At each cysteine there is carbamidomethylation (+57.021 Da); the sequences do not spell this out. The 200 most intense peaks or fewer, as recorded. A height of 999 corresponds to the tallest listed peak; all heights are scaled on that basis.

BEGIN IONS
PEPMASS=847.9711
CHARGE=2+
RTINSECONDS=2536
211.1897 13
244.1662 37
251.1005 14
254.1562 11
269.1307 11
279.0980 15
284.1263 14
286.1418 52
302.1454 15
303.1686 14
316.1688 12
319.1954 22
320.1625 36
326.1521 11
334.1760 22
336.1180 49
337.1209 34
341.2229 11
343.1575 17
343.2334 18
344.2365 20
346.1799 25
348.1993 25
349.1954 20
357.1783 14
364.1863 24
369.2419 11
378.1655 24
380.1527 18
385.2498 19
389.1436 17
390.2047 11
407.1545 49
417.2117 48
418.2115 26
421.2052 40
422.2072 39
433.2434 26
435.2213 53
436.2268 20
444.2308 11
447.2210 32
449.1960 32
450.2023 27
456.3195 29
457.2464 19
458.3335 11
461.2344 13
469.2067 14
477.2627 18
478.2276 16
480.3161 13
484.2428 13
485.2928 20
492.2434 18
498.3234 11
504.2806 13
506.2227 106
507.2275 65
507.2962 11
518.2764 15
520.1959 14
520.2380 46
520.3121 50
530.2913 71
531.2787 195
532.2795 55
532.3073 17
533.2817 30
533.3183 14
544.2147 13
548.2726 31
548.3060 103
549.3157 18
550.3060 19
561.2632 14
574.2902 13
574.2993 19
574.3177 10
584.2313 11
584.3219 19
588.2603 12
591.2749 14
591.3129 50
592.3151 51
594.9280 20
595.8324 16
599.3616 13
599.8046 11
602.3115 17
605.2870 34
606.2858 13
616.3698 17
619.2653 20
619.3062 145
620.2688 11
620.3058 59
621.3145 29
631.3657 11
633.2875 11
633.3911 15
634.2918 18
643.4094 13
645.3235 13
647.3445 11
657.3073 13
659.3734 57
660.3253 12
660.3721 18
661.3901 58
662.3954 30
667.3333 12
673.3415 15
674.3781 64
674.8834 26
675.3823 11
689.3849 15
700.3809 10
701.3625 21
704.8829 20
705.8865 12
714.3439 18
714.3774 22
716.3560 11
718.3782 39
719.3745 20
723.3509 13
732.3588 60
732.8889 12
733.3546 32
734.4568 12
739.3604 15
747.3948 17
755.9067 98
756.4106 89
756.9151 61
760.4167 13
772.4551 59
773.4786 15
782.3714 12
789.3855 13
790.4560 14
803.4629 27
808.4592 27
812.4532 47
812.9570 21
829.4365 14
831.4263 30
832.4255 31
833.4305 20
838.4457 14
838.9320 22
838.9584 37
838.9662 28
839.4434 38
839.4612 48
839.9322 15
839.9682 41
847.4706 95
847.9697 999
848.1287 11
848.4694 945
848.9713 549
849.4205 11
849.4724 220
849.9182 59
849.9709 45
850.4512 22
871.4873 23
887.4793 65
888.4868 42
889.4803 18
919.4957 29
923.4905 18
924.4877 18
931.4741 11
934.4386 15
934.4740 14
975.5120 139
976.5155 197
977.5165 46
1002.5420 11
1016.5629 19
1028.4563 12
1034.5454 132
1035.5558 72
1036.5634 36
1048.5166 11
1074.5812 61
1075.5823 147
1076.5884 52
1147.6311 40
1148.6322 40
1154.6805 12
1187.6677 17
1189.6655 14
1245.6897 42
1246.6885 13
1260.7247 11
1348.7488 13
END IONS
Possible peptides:
  ALYSLLFDLKPDTAK (confidence 99%)
Mods: none
Theoretical neutral mass: 1693.9291 Da
Mass error: -0.8 ppm
Matched intensity: 55%
Bonds covered: 12 of 14
Observed mass: 1693.928 Da
Order taken from the database: T13-K15
Annotation:
* 319.1954 = y3
* 364.1863 = int(LYS)
* 417.2117 = b4-H2O
* 418.2115 = b4-H2O iso1
* 435.2213 = b4
* 436.2268 = b4 iso1
* 504.2806 = int(FDLK)
* 520.3121 = a5
* 530.2913 = b5-H2O
* 531.2787 = y5
* 532.2795 = y5 iso1
* 533.2817 = y5 iso2
* 548.3060 = b5
* 574.3177 = y10(2+)
* 631.3657 = b11(2+)
* 633.3911 = a6
* 659.3734 = y6
* 660.3721 = y6 iso1
* 661.3901 = b6
* 662.3954 = b6 iso1
* 674.3781 = y12(2+)
* 674.8834 = y12(2+) iso1
* 675.3823 = y12(2+) iso2
* 747.3948 = y13-NH3(2+)
* 755.9067 = y13(2+)
* 756.4106 = y13(2+) iso1
* 756.9151 = y13(2+) iso2
* 772.4551 = y7
* 790.4560 = b7-H2O
* 808.4592 = b7
* 812.4532 = y14(2+)
* 812.9570 = y14(2+) iso1
* 838.9662 = prec-H2O(2+)
* 839.4612 = prec-NH3(2+)
* 839.9682 = prec-NH3(2+) iso1
* 847.9697 = prec(2+)
* 848.4694 = prec(2+) iso1
* 848.9713 = prec(2+) iso2
* 849.4724 = prec(2+) iso3
* 887.4793 = y8
* 888.4868 = y8 iso1
* 923.4905 = b8
* 924.4877 = b8 iso1
* 1034.5454 = y9
* 1035.5558 = y9 iso1
* 1036.5634 = y9 iso2
* 1147.6311 = y10
* 1148.6322 = y10 iso1
* 1260.7247 = y11

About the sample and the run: Biological source: Flavobacterium sp. F52. Proteins were digested with trypsin. Mass spectrometer used: Orbitrap Fusion.